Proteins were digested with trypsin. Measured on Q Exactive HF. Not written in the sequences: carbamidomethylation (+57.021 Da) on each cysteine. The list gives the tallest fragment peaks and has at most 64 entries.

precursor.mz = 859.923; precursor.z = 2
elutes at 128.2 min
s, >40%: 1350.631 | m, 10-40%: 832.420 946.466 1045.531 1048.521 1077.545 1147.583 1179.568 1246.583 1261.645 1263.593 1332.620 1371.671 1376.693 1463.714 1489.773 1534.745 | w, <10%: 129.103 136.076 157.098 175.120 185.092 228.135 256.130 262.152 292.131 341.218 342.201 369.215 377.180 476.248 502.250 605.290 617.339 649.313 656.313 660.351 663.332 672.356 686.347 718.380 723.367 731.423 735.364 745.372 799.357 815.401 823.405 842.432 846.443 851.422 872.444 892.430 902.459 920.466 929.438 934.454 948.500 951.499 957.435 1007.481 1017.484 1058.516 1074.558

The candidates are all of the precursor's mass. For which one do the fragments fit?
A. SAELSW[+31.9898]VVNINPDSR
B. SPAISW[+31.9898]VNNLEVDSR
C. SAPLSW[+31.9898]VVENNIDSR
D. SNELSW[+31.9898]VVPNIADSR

(B)
Looking at matched b and y ions, we get 4 for A, 16 for B, 11 for C and 3 for D.

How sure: fairly confident
Fragment assignments: 1350.631 y11, 946.466 y8, 1463.714 y12, 1045.531 y9, 1246.583 y10-NH3, 1534.745 y13, 1263.593 y10, 1332.620 y11-H2O, 832.420 y7, 256.130 b3, 262.152 y2, 929.438 y8-NH3, 605.290 y5, 341.218 a4, 476.248 y4, 185.092 b2, 718.380 y6, 228.135 a3, 369.215 b4, 175.120 y1, 342.201 int LEV, 377.180 y3, 157.098 a2